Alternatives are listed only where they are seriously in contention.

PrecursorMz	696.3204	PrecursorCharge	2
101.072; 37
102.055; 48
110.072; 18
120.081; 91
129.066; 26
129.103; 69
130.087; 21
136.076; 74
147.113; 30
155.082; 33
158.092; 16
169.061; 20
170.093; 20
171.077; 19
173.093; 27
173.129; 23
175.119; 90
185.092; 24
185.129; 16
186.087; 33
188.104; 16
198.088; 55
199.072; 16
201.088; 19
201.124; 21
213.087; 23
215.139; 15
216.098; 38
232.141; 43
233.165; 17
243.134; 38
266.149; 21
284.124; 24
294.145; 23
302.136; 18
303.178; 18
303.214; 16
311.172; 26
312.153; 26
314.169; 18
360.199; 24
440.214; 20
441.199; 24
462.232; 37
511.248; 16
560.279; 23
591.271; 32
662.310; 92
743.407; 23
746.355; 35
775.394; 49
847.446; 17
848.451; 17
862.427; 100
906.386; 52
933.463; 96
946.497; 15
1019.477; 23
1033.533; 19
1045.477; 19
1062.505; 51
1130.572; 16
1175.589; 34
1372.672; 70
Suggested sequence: ATEALC[Carbamidomethyl]WAEGQR
Confidence in the match: 99%
PTMs: carbamidomethylation on C6
Precursor mass error: -2.7 ppm
Share of listed intensity explained: 22%
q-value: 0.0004
From protein: U3 small nucleolar RNA-associated protein 4 homolog (UTP4, Q969X6)
Location: 62-73
Observed mass: 1390.626 Da
Order not shown by the fragments: A1-T2, A8-E9
Ion assignments:
101.072; 37 [imm. Q]
102.055; 48 [imm. E]
110.072; 18 [?]
120.081; 91 [?]
129.066; 26 [?]
129.103; 69 [?]
130.087; 21 [?]
136.076; 74 [?]
147.113; 30 [?]
155.082; 33 [b2-H2O]
158.092; 16 [y1-NH3]
169.061; 20 [?]
170.093; 20 [?]
171.077; 19 [?]
173.093; 27 [b2]
173.129; 23 [?]
175.119; 90 [y1]
185.092; 24 [?]
185.129; 16 [?]
186.087; 33 [?]
188.104; 16 [?]
198.088; 55 [?]
199.072; 16 [?]
201.088; 19 [?]
201.124; 21 [?]
213.087; 23 [?]
215.139; 15 [?]
216.098; 38 [?]
232.141; 43 [?]
233.165; 17 [?]
243.134; 38 [?]
266.149; 21 [?]
284.124; 24 [b3-H2O]
294.145; 23 [?]
302.136; 18 [b3]
303.178; 18 [y2]
303.214; 16 [?]
311.172; 26 [?]
312.153; 26 [?]
314.169; 18 [?]
360.199; 24 [y3]
440.214; 20 [?]
441.199; 24 [?]
462.232; 37 [?]
511.248; 16 [?]
560.279; 23 [y5]
591.271; 32 [?]
662.310; 92 [?]
743.407; 23 [?]
746.355; 35 [y6]
775.394; 49 [?]
847.446; 17 [?]
848.451; 17 [?]
862.427; 100 [?]
906.386; 52 [y7]
933.463; 96 [?]
946.497; 15 [?]
1019.477; 23 [y8]
1033.533; 19 [?]
1045.477; 19 [?]
1062.505; 51 [?]
1130.572; 16 [?]
1175.589; 34 [?]
1372.672; 70 [?]

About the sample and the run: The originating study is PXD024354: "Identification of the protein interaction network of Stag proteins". Source organism: Homo sapiens. The study maps chromatin-bound STAG1 (SA1) interaction partners in HCT116 cells with and without acute auxin-induced RAD21 (cohesin) degradation. SA1 immunoprecipitations from untreated, auxin-treated, control siRNA and SA1 siRNA cells, plus IgG mock pulldowns, were compared by label-free quantification in three biological replicates. Sample conditions: strain: HCT116 RAD21-mAID-mClover OsTIR1; material: chromatin-bound protein immunoprecipitate. Protease used: trypsin. Mass spectrometer used: Q Exactive. Peaks come from MaxQuant's processed lists, in which most multiply charged fragments are given as 1+.